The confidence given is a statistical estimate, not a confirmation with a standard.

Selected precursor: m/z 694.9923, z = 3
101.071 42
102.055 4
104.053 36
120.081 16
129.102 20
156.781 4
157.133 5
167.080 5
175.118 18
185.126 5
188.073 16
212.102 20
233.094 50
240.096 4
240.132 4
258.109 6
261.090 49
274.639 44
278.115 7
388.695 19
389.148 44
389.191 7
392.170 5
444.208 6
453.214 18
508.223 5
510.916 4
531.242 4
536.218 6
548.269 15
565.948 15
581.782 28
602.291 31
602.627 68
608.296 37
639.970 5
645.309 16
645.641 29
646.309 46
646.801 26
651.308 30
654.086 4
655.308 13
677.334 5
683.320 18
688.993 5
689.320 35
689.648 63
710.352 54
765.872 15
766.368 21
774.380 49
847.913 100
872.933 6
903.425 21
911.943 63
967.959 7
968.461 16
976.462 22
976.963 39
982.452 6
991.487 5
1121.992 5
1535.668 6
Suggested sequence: MEQFQKEKEELDRGC[Carbamidomethyl]R - near certain, 99%
Modified residues: carbamidomethylation on C15 | Elemental formula: C85H139N27O30S2 | Theoretical neutral mass: 2081.9623 Da | Error: -3.4 ppm | Matched intensity: 75% | Protein's organism: Homo sapiens | Precursor neutral mass: 2081.955 Da
Fragment matches:
y1 +R: 175.118
y3 +GC[Carbamidomethyl]: 392.170
y4 +R: 548.269
y4²⁺: 274.639
y6²⁺ +LD: 388.695
y7²⁺ +E: 453.214
y9²⁺ +KE: 581.782
y10²⁺ +E: 646.309
y11²⁺ +K: 710.352
y12²⁺ +Q: 774.380
y13²⁺ +F: 847.913
y14²⁺ +Q: 911.943
y14³⁺: 608.296
y15²⁺ +E: 976.462
y15³⁺: 651.308
b2 +ME: 261.090
b3 +Q: 389.148
b4 +F: 536.218
y3-NH3²⁺: 188.073
y4-NH3: 531.242
y7-H2O²⁺: 444.208
y12-NH3²⁺: 765.872
y14-NH3²⁺: 903.425
y15-NH3²⁺: 967.959
a2: 233.094
a4: 508.223
parent-H2O³⁺: 688.993
parent-NH3³⁺: 689.320
internal EQ-H2O: 240.096
internal EQ: 258.109
immonium Q: 101.071
immonium E: 102.055
immonium M: 104.053
immonium F: 120.081
parent-NH3³⁺ 13C: 689.648
y12-NH3²⁺ 13C: 766.368
y15²⁺ 13C: 976.963

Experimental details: In terms of species, the sample is from Homo sapiens. Sample details: extract: whole proteome; method: triplex SILAC (light/medium/heavy), basic reversed-phase fractionation, Q Exactive; silac mix: light lenalidomide 1 uM, medium lenalidomide 10 uM, heavy DMSO; fraction: 13. Protease used: trypsin. Fragmentation used: HCD.